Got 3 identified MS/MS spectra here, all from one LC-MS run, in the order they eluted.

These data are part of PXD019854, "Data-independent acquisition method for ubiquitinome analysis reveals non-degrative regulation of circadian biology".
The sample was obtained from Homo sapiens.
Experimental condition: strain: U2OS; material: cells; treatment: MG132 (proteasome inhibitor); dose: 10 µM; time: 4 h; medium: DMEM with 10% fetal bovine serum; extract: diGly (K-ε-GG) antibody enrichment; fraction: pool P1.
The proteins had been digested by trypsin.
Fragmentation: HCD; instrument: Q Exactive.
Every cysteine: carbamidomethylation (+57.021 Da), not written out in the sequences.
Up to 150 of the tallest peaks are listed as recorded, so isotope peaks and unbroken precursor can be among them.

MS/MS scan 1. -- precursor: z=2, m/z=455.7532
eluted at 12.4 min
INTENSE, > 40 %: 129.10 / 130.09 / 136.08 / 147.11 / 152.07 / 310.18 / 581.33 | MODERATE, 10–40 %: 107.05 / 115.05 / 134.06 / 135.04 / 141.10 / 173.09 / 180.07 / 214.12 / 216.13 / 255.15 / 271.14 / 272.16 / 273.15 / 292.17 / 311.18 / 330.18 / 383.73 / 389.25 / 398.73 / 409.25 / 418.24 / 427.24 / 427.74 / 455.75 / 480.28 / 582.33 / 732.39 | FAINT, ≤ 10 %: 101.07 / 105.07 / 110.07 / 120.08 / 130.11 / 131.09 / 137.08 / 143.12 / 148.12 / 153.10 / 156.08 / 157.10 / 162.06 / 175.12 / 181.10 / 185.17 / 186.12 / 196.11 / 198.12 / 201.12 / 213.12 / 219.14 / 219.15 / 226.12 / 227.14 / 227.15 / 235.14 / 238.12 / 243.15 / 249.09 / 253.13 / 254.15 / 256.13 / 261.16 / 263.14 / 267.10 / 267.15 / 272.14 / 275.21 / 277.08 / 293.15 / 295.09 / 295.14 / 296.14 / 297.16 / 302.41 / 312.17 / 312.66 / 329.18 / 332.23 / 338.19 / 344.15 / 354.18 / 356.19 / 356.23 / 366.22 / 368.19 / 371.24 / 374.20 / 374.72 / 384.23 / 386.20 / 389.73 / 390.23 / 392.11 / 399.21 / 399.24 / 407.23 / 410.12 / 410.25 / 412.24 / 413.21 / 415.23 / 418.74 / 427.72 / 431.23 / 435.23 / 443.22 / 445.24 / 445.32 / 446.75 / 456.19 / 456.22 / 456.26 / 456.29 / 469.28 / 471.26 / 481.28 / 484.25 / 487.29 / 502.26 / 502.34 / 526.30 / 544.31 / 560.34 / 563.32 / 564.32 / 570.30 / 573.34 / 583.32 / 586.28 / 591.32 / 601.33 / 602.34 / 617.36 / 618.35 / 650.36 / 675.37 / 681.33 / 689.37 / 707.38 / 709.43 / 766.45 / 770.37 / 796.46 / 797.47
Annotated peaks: y1+ +K = 147.11 | y2+ +Y = 310.18 | y3+ +V = 409.25 | y4+ +A = 480.28 | y5+ +T = 581.33 | y6++ +K(gg) = 412.24 | b2+ +SK(gg) = 330.18 | b3+ +T = 431.23 | b4+ +A = 502.26 | b5+ +V = 601.33 | y1-H2O+ = 129.10 | y1-NH3+ = 130.09 | y2-NH3+ = 293.15 | y5-H2O+ = 563.32 | b2-H2O+ = 312.17 | b3-H2O+ = 413.21 | b4-H2O+ = 484.25 | b5-H2O+ = 583.32 | b5-H2O++ = 292.17 | a5+ = 573.34 | prec-H2O++ = 446.75 | prec++ = 455.75 | int(TAV-H2O) = 254.15 | int(TAV) = 272.16 | int(K(gg)TA) = 415.23 | int(TAVY) = 435.23 | immonium Y = 136.08 | y1-H2O+ iso1 = 130.11 | y1-NH3+ iso1 = 131.09 | immonium Y iso1 = 137.08 | y1+ iso1 = 148.12 | y2+ iso1 = 311.18 | y3+ iso1 = 410.25 | prec++ iso1 = 456.26 | y4+ iso1 = 481.28 | y5-H2O+ iso1 = 564.32 | y5+ iso1 = 582.33 | b5+ iso1 = 602.34
What it could be:
1. SK(gg)TAVYK 0.99
Mods: a diglycine remnant of ubiquitin on K2 | Calculated mass: 909.4920 Da | Protein's organism: Homo sapiens

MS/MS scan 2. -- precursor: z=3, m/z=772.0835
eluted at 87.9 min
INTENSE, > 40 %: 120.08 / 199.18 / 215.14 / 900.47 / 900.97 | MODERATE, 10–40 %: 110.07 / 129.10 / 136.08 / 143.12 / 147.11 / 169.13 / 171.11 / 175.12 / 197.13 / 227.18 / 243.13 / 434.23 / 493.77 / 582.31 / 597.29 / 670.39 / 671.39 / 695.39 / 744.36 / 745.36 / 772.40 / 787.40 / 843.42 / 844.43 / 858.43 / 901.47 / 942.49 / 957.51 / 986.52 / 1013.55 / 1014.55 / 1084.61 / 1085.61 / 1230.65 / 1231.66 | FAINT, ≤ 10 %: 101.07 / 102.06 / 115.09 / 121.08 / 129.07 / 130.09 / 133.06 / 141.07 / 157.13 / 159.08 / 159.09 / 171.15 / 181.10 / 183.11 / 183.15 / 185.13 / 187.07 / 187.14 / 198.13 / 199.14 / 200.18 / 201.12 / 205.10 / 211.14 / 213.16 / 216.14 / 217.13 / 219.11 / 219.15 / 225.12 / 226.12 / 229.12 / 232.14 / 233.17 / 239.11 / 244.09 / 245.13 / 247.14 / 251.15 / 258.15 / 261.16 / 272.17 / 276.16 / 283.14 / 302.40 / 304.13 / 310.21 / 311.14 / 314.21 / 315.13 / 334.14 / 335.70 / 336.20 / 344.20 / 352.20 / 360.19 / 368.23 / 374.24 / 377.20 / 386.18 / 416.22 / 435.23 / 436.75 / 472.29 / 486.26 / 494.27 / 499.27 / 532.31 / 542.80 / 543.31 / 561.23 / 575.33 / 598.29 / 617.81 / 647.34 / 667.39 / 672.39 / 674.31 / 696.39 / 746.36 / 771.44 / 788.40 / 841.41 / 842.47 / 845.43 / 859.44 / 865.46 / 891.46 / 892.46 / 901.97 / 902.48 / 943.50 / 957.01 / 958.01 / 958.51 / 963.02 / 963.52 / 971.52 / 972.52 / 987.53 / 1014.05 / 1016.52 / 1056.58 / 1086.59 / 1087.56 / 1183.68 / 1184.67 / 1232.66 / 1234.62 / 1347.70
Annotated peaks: y1+ +K = 147.11 | y2+ +N = 261.16 | y3+ +L = 374.24 | y5+ +AS = 532.31 | y6+ +D = 647.34 | y8+ +PK(gg) = 986.52 | y8++ = 493.77 | y10+ +PF = 1230.65 | y16++ = 963.02 | b2+ +EL = 243.13 | b8+ = 971.52 | b8++ = 486.26 | b9+ +L = 1084.61 | b9++ = 542.80 | y1-H2O+ = 129.10 | y1-NH3+ = 130.09 | y5-NH3++ = 258.15 | b2-H2O+ = 225.12 | a1+ = 102.06 | a2+ = 215.14 | int(FPV) = 344.20 | int(THL) = 352.20 | int(FTH) = 386.18 | int(FTHL) = 499.27 | int(PVFTH) = 582.31 | int(PVFTHL) = 695.39 | immonium H = 110.07 | immonium F = 120.08 | immonium F iso1 = 121.08 | a2+ iso1 = 216.14 | y8++ iso1 = 494.27 | b9++ iso1 = 543.31 | int(PVFTHL) iso1 = 696.39 | y16++ iso1 = 963.52 | b8+ iso1 = 972.52 | y8+ iso1 = 987.53 | b9+ iso1 = 1085.61 | y10+ iso1 = 1231.66 | y10+ iso2 = 1232.66
What it could be:
1. ELFPVFTHLPFPK(gg)DASLNK 0.99
Mods: a diglycine remnant of ubiquitin on K13 | Calculated mass: 2313.2158 Da | Protein's organism: Homo sapiens
Further peaks fit a co-eluting peptide: GAGSYTIM(ox)VLFADQATPTSPIR, charge 3, m/z 771.39; its peaks: b2+ = 129.07 | y1+ = 175.12 | y4+ = 472.29 | y6+ = 670.39 | y7+ = 771.44 | y8+ = 842.47

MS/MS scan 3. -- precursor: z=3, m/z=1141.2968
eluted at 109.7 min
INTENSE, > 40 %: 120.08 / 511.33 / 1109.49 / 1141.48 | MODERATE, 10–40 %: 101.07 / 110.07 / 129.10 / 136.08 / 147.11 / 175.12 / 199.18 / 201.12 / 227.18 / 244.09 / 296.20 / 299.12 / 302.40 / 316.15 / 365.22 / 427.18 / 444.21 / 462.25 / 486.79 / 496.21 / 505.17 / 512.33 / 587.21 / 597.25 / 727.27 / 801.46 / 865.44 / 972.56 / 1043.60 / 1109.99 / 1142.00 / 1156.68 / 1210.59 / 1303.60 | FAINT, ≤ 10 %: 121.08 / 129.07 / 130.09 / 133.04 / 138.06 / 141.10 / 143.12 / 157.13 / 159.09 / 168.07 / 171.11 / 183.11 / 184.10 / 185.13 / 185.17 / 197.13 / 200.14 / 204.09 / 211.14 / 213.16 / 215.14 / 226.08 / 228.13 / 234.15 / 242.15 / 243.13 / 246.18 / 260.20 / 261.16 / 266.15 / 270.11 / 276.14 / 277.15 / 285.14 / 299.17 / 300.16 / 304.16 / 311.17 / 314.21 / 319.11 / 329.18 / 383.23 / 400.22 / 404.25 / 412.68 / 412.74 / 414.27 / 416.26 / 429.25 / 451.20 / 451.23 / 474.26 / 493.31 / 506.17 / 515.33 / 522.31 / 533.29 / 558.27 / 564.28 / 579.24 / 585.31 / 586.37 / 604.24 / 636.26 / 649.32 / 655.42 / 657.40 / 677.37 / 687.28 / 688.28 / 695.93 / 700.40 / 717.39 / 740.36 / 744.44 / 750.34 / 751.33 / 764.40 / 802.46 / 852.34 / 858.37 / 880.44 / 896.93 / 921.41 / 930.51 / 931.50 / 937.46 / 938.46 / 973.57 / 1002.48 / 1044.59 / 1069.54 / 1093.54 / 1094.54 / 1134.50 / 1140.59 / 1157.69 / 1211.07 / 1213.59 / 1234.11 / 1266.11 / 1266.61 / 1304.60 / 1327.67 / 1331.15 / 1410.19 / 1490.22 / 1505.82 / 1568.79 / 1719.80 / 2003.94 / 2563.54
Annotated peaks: y1+ +K = 147.11 | y2+ +V = 246.18 | y4+ +PA = 414.27 | y5+ +P = 511.33 | y10+ = 972.56 | y10++ = 486.79 | y11+ +A = 1043.60 | y11++ = 522.31 | y12+ +L = 1156.68 | b2+ +LL = 227.18 | b3+ +S = 314.21 | b5+ +VK(gg) = 655.42 | y1-H2O+ = 129.10 | y1-NH3+ = 130.09 | y8-NH3+ = 801.46 | b3-H2O+ = 296.20 | a2+ = 199.18 | int(PPA) = 266.15 | int(AVPP) = 365.22 | int(GTLQ) = 400.22 | int(SVK(gg)) = 429.25 | int(PGHAV) = 462.25 | immonium Q = 101.07 | immonium H = 110.07 | immonium F = 120.08 | immonium F iso1 = 121.08 | y5+ iso1 = 512.33 | y8-NH3+ iso1 = 802.46 | y10+ iso1 = 973.57 | y12+ iso1 = 1157.69
What it could be:
1. LLSVK(gg)GTLQQFVDNFFQSVLAPGHAVPPAVK 0.90
Mods: a diglycine remnant of ubiquitin on K5 | Calculated mass: 3420.8558 Da | Protein's organism: Homo sapiens